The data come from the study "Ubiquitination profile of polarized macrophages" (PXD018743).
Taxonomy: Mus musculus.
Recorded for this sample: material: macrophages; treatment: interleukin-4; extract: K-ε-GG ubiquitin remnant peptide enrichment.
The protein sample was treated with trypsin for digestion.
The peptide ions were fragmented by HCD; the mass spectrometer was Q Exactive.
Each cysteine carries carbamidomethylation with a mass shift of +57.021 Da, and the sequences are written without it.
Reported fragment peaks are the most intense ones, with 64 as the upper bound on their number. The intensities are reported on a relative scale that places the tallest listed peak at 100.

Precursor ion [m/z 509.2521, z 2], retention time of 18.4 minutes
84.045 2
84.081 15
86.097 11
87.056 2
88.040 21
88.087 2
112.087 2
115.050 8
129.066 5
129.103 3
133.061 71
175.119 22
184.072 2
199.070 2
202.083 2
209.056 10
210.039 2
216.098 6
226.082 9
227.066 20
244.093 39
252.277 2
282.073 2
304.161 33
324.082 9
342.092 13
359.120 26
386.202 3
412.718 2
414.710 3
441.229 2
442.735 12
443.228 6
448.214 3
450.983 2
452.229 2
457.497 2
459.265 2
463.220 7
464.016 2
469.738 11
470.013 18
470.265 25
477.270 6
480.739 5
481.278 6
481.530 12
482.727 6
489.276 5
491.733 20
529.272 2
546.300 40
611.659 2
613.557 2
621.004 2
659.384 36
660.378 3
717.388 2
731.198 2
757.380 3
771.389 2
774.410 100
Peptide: DQDLK(gg)ER
Match confidence: confident, 99%
Explained intensity: 58%
Precursor neutral mass: 1016.490 Da
Order not fixed by the main ion series: D1-Q2
What each peak is: 84.045 -> Imm-E-H2O | 86.097 -> Imm-L/I | 88.040 -> a1 | 112.087 -> Imm-R-NH3 | 175.119 -> y1 | 216.098 -> a2 | 226.082 -> b2-H2O | 227.066 -> b2-NH3 | 244.093 -> b2 | 304.161 -> y2 | 342.092 -> b3-NH3 | 359.120 -> b3 | 442.735 -> y6-H2O(2+) | 443.228 -> y6-NH3(2+) | 529.272 -> y3-NH3 | 546.300 -> y3 | 659.384 -> y4 | 757.380 -> y5-NH3 | 774.410 -> y5